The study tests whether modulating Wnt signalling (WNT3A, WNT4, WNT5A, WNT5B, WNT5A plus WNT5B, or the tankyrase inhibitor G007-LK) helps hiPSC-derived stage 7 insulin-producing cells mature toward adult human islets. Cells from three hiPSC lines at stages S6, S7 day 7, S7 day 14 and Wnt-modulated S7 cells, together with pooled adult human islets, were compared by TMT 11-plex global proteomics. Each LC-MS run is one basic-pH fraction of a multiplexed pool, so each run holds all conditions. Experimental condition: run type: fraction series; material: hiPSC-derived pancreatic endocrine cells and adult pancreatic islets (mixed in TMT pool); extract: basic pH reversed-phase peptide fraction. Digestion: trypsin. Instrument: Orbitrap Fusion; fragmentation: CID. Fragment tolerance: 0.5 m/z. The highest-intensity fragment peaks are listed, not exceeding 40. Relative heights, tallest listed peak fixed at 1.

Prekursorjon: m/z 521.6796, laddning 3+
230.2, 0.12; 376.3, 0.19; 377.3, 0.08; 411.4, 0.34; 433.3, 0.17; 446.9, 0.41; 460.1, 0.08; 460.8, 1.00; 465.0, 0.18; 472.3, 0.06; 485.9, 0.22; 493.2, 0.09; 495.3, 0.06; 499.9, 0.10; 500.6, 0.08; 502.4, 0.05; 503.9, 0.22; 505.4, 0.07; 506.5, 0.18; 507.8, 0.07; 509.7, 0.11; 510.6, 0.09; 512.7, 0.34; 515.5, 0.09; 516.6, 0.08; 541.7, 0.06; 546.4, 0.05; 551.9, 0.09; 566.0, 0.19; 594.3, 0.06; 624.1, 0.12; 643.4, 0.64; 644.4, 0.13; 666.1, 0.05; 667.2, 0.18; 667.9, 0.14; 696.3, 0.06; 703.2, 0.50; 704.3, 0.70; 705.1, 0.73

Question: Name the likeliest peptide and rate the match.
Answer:
* [TMT6plex]-SFK[TMT6plex]VPLGK[TMT6plex] (confidence 99%)

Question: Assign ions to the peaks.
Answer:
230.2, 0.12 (n/a); 376.3, 0.19 (y1); 377.3, 0.08 (n/a); 411.4, 0.34 (b3^2); 433.3, 0.17 (y2); 446.9, 0.41 (n/a); 460.1, 0.08 (n/a); 460.8, 1.00 (b4^2); 465.0, 0.18 (n/a); 472.3, 0.06 (n/a); 485.9, 0.22 (n/a); 493.2, 0.09 (n/a); 495.3, 0.06 (n/a); 499.9, 0.10 (n/a); 500.6, 0.08 (n/a); 502.4, 0.05 (n/a); 503.9, 0.22 (n/a); 505.4, 0.07 (n/a); 506.5, 0.18 (n/a); 507.8, 0.07 (n/a); 509.7, 0.11 (b5^2); 510.6, 0.09 (n/a); 512.7, 0.34 (n/a); 515.5, 0.09 (n/a); 516.6, 0.08 (n/a); 541.7, 0.06 (n/a); 546.4, 0.05 (y3); 551.9, 0.09 (n/a); 566.0, 0.19 (b6^2); 594.3, 0.06 (b7^2); 624.1, 0.12 (y7^2); 643.4, 0.64 (y4); 644.4, 0.13 (y4 iso1); 666.1, 0.05 (n/a); 667.2, 0.18 (n/a); 667.9, 0.14 (n/a); 696.3, 0.06 (n/a); 703.2, 0.50 (n/a); 704.3, 0.70 (n/a); 705.1, 0.73 (n/a)

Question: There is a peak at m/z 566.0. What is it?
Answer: m/z 566.0: b6^2, the first 6 residues (SFKVPL), charge 2+.

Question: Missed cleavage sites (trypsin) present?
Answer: Yes, 1; the enzyme did not cut after K3.